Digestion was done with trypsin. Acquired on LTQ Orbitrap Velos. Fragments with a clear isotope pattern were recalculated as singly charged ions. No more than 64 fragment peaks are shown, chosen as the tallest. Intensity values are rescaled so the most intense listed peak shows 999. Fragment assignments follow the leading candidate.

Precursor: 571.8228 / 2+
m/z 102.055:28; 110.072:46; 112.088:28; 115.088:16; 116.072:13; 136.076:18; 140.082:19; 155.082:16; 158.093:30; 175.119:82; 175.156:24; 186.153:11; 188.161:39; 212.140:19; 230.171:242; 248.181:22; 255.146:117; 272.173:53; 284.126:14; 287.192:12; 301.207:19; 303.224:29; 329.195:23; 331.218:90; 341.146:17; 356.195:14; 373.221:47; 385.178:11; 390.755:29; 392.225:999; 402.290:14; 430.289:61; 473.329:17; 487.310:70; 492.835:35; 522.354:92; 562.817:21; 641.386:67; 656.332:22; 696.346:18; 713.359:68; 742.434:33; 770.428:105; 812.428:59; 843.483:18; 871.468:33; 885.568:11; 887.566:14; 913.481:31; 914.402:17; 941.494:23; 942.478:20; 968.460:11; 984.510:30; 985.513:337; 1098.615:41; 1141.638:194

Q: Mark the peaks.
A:
| m/z | ion |
|---|---|
| 175.119 | y1 |
| 272.173 | y2 |
| 373.221 | y3 |
| 656.332 | y6 |
| 713.359 | y7 |
| 812.428 | y8 |
| 331.218 | b1 |
| 430.289 | b2 |
| 487.310 | b3 |
| 641.386 | b5 |
| 770.428 | b6 |
| 871.468 | b7 |
| 158.093 | y1-NH3 |
| 255.146 | y2-NH3 |
| 356.195 | y3-NH3 |
| 303.224 | a1 |
| 402.290 | a2 |
| 742.434 | a6 |
| 843.483 | a7 |
| 562.817 | prec-H2O++ |
| 284.126 | int. PGE |
| 341.146 | int. GPGE |
| 102.055 | imm(E) |
| 112.088 | imm(R-NH3) |
| 230.171 | cleaved tag |

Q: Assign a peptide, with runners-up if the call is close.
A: [+229.1629]-TVGPGETPR
Certainty: 99%

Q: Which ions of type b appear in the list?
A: b1, b2, b3, b5, b6 and b7.

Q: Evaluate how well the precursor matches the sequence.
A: Error in ppm: +1.4 (calculated m/z 571.8220).

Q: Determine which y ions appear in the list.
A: y1, y2, y3, y6, y7 and y8.